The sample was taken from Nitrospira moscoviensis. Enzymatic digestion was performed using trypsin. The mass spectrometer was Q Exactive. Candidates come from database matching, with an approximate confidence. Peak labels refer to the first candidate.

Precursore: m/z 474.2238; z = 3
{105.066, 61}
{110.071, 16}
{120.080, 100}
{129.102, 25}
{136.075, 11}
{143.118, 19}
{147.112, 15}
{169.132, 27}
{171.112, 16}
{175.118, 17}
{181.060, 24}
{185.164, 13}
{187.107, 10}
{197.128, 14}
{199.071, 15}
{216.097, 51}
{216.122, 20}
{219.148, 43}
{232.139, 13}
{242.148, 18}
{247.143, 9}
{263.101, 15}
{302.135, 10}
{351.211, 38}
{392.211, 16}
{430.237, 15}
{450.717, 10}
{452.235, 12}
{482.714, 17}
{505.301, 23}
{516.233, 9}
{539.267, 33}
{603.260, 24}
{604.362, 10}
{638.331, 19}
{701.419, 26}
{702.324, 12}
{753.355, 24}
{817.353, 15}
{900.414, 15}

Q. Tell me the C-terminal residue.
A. Arginine (R).

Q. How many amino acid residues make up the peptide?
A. It has 13 residues.

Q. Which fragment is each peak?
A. y1 = 175.118 | y2 = 232.139 | y4 = 516.233 | y5 = 603.260 | y5^2 = 302.135 | y6 = 702.324 | y7 = 817.353 | y8^2 = 482.714 | y9^2 = 539.267 | b2 = 216.097 | y4-CH4SO = 452.235 | y6-CH4SO = 638.331 | y7-CH4SO = 753.355 | y8-CH4SO^2 = 450.717 | b2-NH3 = 199.071 | internal-AGL = 242.148 | immonium H = 110.071 | immonium F = 120.080

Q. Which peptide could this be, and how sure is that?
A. SQAGLFDVSHM(+15.99)GR, 0.99

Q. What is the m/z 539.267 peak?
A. m/z 539.267 is assigned as y9^2, that is, the last 9 residues (LFDVSHMGR), charge 2+.

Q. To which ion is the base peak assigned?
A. The identity of the m/z 120.080 peak is immonium F: the immonium ion of phenylalanine.